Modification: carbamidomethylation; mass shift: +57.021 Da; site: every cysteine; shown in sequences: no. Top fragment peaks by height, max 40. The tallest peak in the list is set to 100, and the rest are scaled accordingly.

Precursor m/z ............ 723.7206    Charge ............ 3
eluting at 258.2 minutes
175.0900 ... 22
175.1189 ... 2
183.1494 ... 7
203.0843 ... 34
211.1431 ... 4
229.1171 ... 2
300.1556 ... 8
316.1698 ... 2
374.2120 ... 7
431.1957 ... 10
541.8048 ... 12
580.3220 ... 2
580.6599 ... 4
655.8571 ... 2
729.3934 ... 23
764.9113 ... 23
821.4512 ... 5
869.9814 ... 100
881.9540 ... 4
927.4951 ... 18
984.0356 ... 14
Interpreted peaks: a2 175.0900; y1 175.1189; internal-PL-CO 183.1494; b2 203.0843; internal-PL 211.1431; internal-LD 229.1171; internal-ALD 300.1556; b3 316.1698; y3 374.2120; b4 431.1957; y9^2 541.8048; y11^2 655.8571; y12^2 729.3934; y13^2 764.9113; y14^2 821.4512; y15^2 869.9814; y16^2 927.4951; y17^2 984.0356
Candidate: MALDPLAFVEPLLNRDQAR, high
Modified residues: none; Theoretical neutral mass: 2168.1412 Da; Mass error: -0.6 ppm; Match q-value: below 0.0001; Organism: Pseudomonas putida; Stretches of unproven order: M1-A2, V9-E10, P11-D16, Q17-A18

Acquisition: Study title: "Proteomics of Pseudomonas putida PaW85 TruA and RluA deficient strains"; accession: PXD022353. The sample was obtained from Pseudomonas putida KT2440. Sample details: strain: PaW85 (KT2440 isogenic); material: whole cells; genotype: truA deletion; medium: M9 glucose + casamino acids; time: mid-log phase. The proteins were cleaved with trypsin. Tandem mass spectra were obtained on LTQ Orbitrap XL.